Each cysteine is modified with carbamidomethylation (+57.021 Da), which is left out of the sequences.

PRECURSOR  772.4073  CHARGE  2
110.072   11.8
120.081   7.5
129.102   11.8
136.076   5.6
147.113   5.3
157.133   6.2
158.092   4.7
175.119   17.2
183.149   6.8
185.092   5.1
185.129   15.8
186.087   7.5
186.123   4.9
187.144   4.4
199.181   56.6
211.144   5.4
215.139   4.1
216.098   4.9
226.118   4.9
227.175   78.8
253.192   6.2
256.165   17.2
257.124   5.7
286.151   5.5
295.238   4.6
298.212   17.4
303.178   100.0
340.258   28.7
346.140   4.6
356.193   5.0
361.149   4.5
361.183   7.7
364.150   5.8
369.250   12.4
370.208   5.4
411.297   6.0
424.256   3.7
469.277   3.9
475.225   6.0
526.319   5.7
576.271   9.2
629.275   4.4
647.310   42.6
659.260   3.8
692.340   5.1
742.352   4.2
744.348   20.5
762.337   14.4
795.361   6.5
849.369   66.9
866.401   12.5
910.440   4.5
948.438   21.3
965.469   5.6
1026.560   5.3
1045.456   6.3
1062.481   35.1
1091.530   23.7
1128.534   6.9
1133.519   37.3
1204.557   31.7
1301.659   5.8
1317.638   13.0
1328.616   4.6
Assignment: LLLAANVSDATGDQR
Match probability: 99%
Formula: C64H110N20O24
Theoretical neutral mass: 1542.8002 Da
Precursor error: -0.1 ppm
Matched intensity: 74%
Bond coverage: 12 of 14
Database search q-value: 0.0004
From protein: Replication protein A subunit (SFRICE_006183, A0A2H1WY01)
Explained peaks:
110.072   11.8 ?
120.081   7.5 ?
129.102   11.8 ?
136.076   5.6 ?
147.113   5.3 ?
157.133   6.2 LA-CO internal
158.092   4.7 y1-NH3
175.119   17.2 y1
183.149   6.8 ?
185.092   5.1 ?
185.129   15.8 LA internal
186.087   7.5 AN internal
186.123   4.9 ?
187.144   4.4 ?
199.181   56.6 a2
211.144   5.4 ?
215.139   4.1 ?
216.098   4.9 ?
226.118   4.9 ?
227.175   78.8 b2
253.192   6.2 ?
256.165   17.2 LAA internal
257.124   5.7 AAN internal
286.151   5.5 y2-NH3
295.238   4.6 ?
298.212   17.4 LLA internal
303.178   100.0 y2
340.258   28.7 b3
346.140   4.6 ?
356.193   5.0 AANV internal
361.149   4.5 ?
361.183   7.7 ?
364.150   5.8 ?
369.250   12.4 LLAA internal
370.208   5.4 LAAN internal
411.297   6.0 b4
424.256   3.7 ?
469.277   3.9 ?
475.225   6.0 y4
526.319   5.7 ?
576.271   9.2 y5
629.275   4.4 ?
647.310   42.6 y6
659.260   3.8 ?
692.340   5.1 ?
742.352   4.2 ?
744.348   20.5 ?
762.337   14.4 y7
795.361   6.5 ?
849.369   66.9 y8
866.401   12.5 ?
910.440   4.5 ?
948.438   21.3 y9
965.469   5.6 ?
1026.560   5.3 ?
1045.456   6.3 y10-NH3
1062.481   35.1 y10
1091.530   23.7 ?
1128.534   6.9 ?
1133.519   37.3 y11
1204.557   31.7 y12
1301.659   5.8 ?
1317.638   13.0 y13
1328.616   4.6 ?

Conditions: Species in the dataset: Spodoptera frugiperda and Trichoplusia ni. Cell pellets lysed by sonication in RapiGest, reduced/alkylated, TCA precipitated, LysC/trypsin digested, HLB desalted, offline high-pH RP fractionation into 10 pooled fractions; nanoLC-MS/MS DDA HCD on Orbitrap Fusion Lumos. Sample details: strain: Sf21; material: cells; extract: tryptic peptides, high pH reversed-phase prefractionated; method: MaxQuant Andromeda peak list, HCD FTMS. Proteins were proteolysed with trypsin. Fragments with a clear isotope pattern were recalculated as singly charged ions.